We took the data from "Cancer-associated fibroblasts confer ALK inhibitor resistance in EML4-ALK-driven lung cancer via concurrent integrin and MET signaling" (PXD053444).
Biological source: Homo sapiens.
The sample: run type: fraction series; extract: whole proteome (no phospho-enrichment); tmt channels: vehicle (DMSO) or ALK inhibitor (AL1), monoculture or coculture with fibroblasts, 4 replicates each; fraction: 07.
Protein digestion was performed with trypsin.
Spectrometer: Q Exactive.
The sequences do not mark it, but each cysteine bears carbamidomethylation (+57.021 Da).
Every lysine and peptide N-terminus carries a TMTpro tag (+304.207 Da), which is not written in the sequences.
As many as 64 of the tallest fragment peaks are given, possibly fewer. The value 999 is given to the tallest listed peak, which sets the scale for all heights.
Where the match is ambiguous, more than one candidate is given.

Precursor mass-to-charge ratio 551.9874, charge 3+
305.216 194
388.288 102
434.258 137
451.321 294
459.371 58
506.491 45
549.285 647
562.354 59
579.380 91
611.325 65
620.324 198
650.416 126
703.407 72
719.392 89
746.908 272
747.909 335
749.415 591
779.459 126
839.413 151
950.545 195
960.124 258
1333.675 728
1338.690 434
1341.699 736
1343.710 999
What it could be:
1) EDAVREAQK 0.99
Modified residues: only the fixed ones | Formula: C58[13C]14H122N16[15N]4O23 | Bond coverage: 8 of 8 | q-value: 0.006 | From protein: Vigilin (HDLBP, Q00341) | Location: 780-788 | Protein's organism: Homo sapiens | Stretches of unproven order: none
Peak annotations:
305.216 194 cleaved tag
388.288 102 ?
434.258 137 b1
451.321 294 y1
459.371 58 ?
506.491 45 ?
549.285 647 b2
562.354 59 y2-NH3
579.380 91 y2
611.325 65 ?
620.324 198 b3
650.416 126 y3
703.407 72 ?
719.392 89 b4
746.908 272 ?
747.909 335 ?
749.415 591 ?
779.459 126 y4
839.413 151 ?
950.545 195 ?
960.124 258 ?
1333.675 728 ?
1338.690 434 ?
1341.699 736 ?
1343.710 999 ?